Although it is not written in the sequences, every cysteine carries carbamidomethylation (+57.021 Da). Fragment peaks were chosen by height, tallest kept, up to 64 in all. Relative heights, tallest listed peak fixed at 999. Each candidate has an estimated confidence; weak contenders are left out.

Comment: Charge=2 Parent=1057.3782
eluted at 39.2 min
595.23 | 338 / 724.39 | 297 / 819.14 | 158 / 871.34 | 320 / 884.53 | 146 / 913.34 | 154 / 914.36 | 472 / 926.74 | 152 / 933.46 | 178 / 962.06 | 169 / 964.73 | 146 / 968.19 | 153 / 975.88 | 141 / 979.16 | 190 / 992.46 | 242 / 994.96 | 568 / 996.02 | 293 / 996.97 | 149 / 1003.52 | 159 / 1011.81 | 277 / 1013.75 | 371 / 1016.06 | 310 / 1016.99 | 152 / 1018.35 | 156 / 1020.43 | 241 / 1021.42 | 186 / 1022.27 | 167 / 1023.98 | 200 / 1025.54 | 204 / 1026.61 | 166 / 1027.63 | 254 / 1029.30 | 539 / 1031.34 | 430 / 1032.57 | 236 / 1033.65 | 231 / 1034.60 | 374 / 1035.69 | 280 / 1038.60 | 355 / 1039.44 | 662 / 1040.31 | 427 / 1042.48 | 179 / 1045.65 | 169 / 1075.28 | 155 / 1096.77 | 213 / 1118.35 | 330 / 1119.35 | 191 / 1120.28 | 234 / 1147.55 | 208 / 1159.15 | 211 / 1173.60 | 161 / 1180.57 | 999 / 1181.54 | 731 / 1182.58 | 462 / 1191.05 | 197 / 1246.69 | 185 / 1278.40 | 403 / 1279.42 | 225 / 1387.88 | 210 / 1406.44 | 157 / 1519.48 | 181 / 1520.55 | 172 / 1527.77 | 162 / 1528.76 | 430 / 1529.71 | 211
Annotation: y5 595.23; y6 724.39; y7 871.34; y8 1031.34; y9 1118.35; y10 1278.40; y11 1406.44; y12 1520.55; y14++ 884.53; y16++ 1029.30; b12 1519.48; b7-NH3 819.14; b8-NH3 979.16; a8 968.19; y9 M+1 1119.35; y10 M+1 1279.42
Best candidate: GECSCNQCSCFESEFGR (prob. 99%)
Monoisotopic mass: 2112.7394 Da | Mass error: +1.2 ppm | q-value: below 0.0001 | Protein match: Integrin beta-5 (Itgb5, O70309) | Protein's organism: Mus musculus

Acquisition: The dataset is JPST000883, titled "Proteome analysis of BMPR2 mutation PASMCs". Species: Mus musculus. The study examines how deleting PERK changes the proteome of pulmonary artery smooth muscle cells carrying a BMPR2 mutation under hypoxia. Cells with conditional PERK knockout are compared with PERK-intact cells, all under hypoxia. The sample: material: pulmonary artery smooth muscle cells; genotype: BMPR2 mutant, PERK conditional knockout; treatment: hypoxia. The digest was prepared with trypsin. Source instrument: Orbitrap Fusion ETD. Fragments were measured at unit resolution, so match them within 0.5 m/z.